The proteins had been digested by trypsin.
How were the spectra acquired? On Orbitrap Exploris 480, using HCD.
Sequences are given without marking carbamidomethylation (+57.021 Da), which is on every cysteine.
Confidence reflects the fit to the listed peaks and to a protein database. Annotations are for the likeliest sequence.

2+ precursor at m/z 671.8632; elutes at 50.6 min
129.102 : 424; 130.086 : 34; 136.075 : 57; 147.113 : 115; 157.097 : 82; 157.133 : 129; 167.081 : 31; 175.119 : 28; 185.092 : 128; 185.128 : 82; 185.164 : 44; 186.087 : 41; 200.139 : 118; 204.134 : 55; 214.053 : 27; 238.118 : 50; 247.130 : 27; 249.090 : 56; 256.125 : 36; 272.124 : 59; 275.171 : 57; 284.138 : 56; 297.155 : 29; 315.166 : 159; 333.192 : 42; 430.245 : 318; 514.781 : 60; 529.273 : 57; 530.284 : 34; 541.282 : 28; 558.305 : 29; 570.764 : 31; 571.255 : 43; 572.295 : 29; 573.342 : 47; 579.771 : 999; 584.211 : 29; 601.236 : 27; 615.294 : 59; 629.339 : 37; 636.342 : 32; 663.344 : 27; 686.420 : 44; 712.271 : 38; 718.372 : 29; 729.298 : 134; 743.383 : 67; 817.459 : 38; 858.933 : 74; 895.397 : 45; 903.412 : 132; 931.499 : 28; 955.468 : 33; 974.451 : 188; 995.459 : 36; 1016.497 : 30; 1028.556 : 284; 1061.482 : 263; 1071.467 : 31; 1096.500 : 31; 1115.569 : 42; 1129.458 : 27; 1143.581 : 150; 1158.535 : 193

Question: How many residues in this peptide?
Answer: Residue count: 13.

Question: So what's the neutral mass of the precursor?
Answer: Neutral mass: 1341.712 Da; formula: (m/z − 1.00728) × 2.

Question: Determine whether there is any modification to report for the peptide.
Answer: Negative.

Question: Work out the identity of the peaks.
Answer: 129.10 (y1-H2O), 130.09 (y1-NH3), 147.11 (y1), 200.14 (b2), 204.13 (y2), 275.17 (y3), 297.16 (b3-H2O), 315.17 (b3), 514.78 (y10^2+), 572.30 (y11^2+), 636.34 (y12^2+), 663.34 (precursor-NH3^2+), 686.42 (y7), 817.46 (y8), 931.50 (y9), 955.47 (b9), 1028.56 (y10), 1143.58 (y11)

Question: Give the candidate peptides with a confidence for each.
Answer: AKDPNMINALAGK [secure, 99%]
Another precursor seems to contribute: LAPSACNAQPWK (2+, m/z 671.84): 185.13 (b2), 333.19 (y2), 430.25 (y3), 558.31 (y4), 629.34 (y5), 743.38 (y6), 903.41 (y7), 974.45 (y8), 1061.48 (y9), 1158.54 (y10)